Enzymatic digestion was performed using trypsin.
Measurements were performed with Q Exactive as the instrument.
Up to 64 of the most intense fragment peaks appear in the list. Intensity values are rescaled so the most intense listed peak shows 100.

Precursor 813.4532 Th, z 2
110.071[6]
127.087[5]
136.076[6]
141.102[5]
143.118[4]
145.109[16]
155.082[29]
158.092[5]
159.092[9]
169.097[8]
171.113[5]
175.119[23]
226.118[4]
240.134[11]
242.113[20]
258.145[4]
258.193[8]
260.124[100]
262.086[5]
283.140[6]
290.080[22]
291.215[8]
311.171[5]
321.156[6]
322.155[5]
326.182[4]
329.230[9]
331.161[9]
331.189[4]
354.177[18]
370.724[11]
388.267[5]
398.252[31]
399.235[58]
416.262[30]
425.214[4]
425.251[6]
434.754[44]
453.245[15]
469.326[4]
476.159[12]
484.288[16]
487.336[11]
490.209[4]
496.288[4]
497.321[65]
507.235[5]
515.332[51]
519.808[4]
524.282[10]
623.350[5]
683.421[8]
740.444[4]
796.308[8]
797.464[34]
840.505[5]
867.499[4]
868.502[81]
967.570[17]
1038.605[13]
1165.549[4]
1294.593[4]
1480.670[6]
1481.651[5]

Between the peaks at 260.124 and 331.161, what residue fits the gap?
Measured gap 71.037 versus residue mass 71.037: a match to alanine (A).

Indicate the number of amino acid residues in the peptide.
18 residues in total.

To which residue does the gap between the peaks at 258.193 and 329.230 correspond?
Subtraction gives 71.037, which matches the residue mass of alanine (A) (71.037).

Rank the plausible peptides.
(itraq4)-LASVPAGGAVAVSAAPGS
Certainty: 99%
Other contenders: nothing close

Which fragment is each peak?
260.124: y3 +PGS
331.161: y4 +A
258.193: b1 +(itraq4)-L
329.230: b2 +A
416.262: b3 +S
515.332: b4 +V
683.421: b6 +PA
740.444: b7 +G
797.464: b8 +G
868.502: b9 +A
967.570: b10 +V
1038.605: b11 +A
242.113: y3-H2O
398.252: b3-H2O
497.321: b4-H2O
388.267: a3
487.336: a4
840.505: a9
127.087: int. PG-CO
141.102: int. PA-CO
143.118: int. AV-CO
155.082: int. PG
169.097: int. PA
171.113: int. AV
226.118: int. PAG
240.134: int. AAP
258.145: int. ASV
283.140: int. PAGG
354.177: int. PAGGA
453.245: int. PAGGAV
145.109: intact tag

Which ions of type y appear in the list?
y3 and y4.

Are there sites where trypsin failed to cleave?
No.